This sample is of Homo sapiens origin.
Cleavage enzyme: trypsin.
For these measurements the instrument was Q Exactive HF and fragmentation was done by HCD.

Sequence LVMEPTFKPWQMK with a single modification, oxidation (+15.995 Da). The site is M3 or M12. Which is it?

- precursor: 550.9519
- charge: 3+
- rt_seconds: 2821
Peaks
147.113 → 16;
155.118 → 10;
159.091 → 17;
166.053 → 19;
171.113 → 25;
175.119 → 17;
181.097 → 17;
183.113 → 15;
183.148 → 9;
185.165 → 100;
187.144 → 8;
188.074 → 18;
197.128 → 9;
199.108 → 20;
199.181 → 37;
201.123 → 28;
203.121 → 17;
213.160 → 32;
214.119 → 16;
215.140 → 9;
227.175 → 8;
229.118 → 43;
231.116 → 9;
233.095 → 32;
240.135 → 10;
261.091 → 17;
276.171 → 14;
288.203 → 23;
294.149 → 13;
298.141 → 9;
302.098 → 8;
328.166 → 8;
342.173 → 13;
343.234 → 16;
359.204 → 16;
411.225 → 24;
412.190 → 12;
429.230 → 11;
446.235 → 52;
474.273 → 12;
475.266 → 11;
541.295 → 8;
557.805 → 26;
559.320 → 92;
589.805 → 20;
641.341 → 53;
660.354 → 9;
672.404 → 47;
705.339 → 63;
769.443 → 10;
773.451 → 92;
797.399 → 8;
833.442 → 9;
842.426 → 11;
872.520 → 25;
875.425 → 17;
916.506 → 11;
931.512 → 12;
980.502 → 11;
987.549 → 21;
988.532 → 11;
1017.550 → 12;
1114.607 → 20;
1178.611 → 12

The modification lies on M12, hence LVMEPTFKPWQM[Oxidation]K. The ion evidence from y2 at 294.149, y9 2+ at 589.805 and y5 at 705.339 matches a modified M12 and not a modification on M3.

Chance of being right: 0.99
Fragment assignments: a2 (185.17), y5 (705.34), y5-CH4SO (641.34), b2 (213.16), y9-CH4SO 2+ (557.81), y9 2+ (589.81), y9-CH4SO (1114.61), imm W (159.09), y1 (147.11), y2 (294.15), y9 (1178.61), int(PTFK) (474.27), y8-CH4SO (1017.55), y7-CH4SO (916.51), y7 (980.50), y6 (833.44)